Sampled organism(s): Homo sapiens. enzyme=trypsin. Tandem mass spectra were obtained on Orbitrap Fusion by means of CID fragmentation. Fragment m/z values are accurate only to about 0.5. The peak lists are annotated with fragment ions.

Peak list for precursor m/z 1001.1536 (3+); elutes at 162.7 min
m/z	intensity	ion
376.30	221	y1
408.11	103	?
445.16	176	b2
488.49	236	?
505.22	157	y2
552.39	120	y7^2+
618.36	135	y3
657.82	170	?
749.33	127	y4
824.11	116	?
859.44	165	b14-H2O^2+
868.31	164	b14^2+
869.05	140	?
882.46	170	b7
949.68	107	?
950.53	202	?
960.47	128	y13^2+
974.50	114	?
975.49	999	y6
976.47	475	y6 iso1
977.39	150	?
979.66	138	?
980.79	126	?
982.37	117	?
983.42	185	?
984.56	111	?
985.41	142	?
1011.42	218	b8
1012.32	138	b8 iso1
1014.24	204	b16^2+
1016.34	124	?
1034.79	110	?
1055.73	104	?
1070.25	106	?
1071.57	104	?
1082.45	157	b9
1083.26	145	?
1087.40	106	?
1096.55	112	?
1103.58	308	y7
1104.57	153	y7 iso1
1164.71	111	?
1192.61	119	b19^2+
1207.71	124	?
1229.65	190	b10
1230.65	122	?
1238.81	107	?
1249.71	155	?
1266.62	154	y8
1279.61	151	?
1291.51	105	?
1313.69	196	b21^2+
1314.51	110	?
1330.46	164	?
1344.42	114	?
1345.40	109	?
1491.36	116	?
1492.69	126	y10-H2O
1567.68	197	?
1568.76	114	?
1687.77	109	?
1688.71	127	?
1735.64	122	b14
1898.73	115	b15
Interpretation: [TMT6plex]-NTPSGPVEAFDFDEYQPEMLEK[TMT6plex] (prob. 99%)
Chemical formula: C129[13C]8H203N27[15N]2O44S | Precursor error: -2.6 ppm | Matched intensity: 51% | Bond coverage: 12 of 21 | Measured neutral mass: 3000.439 Da | Residues whose order the peaks leave open: N1-T2, P3-V7, D11-E14, P17-E18